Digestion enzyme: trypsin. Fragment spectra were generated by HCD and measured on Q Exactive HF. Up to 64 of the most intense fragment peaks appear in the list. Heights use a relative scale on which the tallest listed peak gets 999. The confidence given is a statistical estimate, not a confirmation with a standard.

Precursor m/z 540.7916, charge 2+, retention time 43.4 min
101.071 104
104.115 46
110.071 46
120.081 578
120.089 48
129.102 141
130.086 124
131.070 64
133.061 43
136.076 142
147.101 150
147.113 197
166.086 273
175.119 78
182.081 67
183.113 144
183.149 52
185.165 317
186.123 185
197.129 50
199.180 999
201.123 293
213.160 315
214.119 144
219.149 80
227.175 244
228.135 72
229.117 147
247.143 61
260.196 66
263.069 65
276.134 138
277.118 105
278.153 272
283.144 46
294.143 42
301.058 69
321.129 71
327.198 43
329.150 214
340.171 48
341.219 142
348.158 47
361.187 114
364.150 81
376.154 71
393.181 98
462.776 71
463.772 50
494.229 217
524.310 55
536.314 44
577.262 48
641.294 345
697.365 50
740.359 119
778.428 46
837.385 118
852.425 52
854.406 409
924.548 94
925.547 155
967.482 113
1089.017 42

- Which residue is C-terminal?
  Lysine (K)

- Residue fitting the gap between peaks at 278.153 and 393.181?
  With a residue mass of 115.027, aspartate (D) matches the gap of 115.028.

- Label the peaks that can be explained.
  120.081 imm. F, 129.102 y1-H2O, 130.086 y1-NH3, 147.113 y1, 186.123 internal NV-CO, 199.180 a2, 214.119 internal NV, 219.149 internal VF-CO, 227.175 b2, 228.135 internal IN, 247.143 internal VF, 278.153 y2, 341.219 b3, 361.187 internal NVF, 364.150 internal FTD, 376.154 y3-NH3, 393.181 y3, 494.229 y4, 641.294 y5, 740.359 y6, 837.385 y7-NH3, 854.406 y7, 967.482 y8

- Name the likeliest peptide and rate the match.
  {"IINVFTDMK": "very high"}

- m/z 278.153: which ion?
  The m/z 278.153 peak is y2, meaning the last 2 residues (MK), charge 1+.

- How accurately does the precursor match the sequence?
  m/z calculated: 540.7915. Resulting error: +0.1 ppm.

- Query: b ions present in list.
  b2 and b3.

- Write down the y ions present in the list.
  y1, y2, y3, y4, y5, y6, y7 and y8.